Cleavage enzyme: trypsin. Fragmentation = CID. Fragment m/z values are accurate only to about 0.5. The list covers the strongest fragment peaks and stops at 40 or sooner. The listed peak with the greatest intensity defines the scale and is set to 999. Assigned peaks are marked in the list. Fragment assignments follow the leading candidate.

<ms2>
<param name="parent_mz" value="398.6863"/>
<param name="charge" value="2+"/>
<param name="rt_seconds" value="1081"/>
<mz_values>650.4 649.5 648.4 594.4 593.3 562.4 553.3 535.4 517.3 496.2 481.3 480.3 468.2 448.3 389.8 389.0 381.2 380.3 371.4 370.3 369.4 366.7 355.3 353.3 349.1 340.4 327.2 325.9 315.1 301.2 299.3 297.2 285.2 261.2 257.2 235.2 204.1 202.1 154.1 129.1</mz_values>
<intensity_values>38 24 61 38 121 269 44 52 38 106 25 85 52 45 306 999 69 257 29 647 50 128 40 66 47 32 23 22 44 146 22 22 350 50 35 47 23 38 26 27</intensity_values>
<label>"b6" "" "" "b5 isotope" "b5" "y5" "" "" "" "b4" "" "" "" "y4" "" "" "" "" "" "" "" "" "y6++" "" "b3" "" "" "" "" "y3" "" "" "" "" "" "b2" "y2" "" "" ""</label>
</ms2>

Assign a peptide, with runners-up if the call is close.
SM[Oxidation]NFPGK (99%)